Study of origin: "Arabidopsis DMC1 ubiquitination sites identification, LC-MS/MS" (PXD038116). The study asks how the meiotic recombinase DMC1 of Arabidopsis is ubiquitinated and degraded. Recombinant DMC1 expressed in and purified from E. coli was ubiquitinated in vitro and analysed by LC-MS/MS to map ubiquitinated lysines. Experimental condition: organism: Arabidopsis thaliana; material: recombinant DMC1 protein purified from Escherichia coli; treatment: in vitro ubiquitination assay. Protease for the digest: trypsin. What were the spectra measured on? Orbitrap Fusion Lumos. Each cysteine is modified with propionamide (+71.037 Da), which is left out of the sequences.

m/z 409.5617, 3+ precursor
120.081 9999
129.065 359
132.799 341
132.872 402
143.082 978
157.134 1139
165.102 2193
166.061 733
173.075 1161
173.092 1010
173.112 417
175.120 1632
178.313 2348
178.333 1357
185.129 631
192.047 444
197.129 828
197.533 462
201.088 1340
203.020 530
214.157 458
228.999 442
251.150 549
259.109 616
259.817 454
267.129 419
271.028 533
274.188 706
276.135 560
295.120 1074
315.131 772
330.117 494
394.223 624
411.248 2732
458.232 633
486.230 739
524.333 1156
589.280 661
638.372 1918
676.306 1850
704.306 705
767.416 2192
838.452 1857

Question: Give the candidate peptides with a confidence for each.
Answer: FQLAENIHVR - 99%

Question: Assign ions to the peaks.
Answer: immonium F = 120.081, int LA-28 = 157.134, int AE-28 = 173.092, y1 = 175.120, int LA = 185.129, int AE = 201.088, int IH = 251.150, b2-17 = 259.109, y2 = 274.188, b2 = 276.135, int AEN = 315.131, y3-17 = 394.223, y3 = 411.248, y4 = 524.333, y5 = 638.372, y6 = 767.416, y7 = 838.452